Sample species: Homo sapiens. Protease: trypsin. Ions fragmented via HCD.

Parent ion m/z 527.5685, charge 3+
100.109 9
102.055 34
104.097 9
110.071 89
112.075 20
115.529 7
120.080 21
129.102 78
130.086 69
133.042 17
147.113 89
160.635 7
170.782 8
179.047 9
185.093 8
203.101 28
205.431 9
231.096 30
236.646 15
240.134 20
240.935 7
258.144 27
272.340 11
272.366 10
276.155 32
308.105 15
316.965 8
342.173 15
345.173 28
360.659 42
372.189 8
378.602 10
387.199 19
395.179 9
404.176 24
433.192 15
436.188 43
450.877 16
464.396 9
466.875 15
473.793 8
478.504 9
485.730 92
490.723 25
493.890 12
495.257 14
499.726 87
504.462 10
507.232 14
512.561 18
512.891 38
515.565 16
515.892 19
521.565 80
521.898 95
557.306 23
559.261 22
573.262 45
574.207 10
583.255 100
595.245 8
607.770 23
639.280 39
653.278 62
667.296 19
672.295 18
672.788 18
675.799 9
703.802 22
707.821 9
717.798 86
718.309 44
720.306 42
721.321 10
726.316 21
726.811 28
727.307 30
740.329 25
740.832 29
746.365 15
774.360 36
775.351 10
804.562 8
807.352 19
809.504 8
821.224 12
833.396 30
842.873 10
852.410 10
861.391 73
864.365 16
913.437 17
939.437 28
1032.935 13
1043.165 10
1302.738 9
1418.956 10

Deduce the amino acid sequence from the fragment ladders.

Precursor: m/z 527.5685; charge: 3+; neutral mass: 1579.684 Da.

y ions in order from the C-terminus, measured from water plus a proton (19.018):
y1 147.113: +128.095 = K
y2 276.155: +129.042 = E
y3 436.188: +160.033 = C(+57.02)
y4 583.255: +147.067 = F
y5 720.306: +137.051 = H
y6 807.352: +87.046 = S
y7 864.365: +57.013 = G
From: last y ion; to: whole peptide (MH+); difference: 716.33 = a stretch of undetermined residues

b series (read from the N-terminus; start 1.007, a proton):
b2 231.096: +230.089 = possibly E + T
b3 387.199: +156.103 = R
b5 557.306: +170.107 = possibly A + V, or G + L/I
b7 774.360: +217.054 = possibly C(+57.02) + G
b8 861.391: +87.031 = S

Across the two ladders, b 557.306 to the complement of y 864.365: 160.03 = C(+57.02)

Reading, N- to C-terminus: [gap 230.089]R[gap 170.107]C(+57.02)GSHFC(+57.02)EK (unresolved stretches are given as masses).

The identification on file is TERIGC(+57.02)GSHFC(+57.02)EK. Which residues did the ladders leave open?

230.089 Da is TE, whose residues add up to 230.090.
170.107 Da is IG, whose residues add up to 170.106.
Calculated mass 1579.687 Da; observed 1579.684 Da.

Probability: 99%
Peak annotations: imm E at 102.055, imm H at 110.071, imm F at 120.080, y1-H2O at 129.102, y1-NH3 at 130.086, imm C(cam) at 133.042, y1 at 147.113, a2 at 203.101, b2 at 231.096, y2-H2O at 258.144, y2 at 276.155, int. FC(+57.02) at 308.105, y5^2+ at 360.659, b3 at 387.199, y6^2+ at 404.176, y3 at 436.188, b9-H2O^2+ at 490.723, y12^3+ at 493.890, b9^2+ at 499.726, prec-H2O^3+ at 521.565, prec-NH3^3+ at 521.898, b5 at 557.306, b10^2+ at 573.262, int. HFC(+57.02)E at 574.207, y4 at 583.255, b11^2+ at 653.278, y11-NH3^2+ at 667.296, y11^2+ at 675.799, b12^2+ at 717.798, y5 at 720.306, y12^2+ at 740.329, y12^2+ 13C at 740.832, a7 at 746.365, b7 at 774.360, y6 at 807.352, a8 at 833.396, b8 at 861.391, y7 at 864.365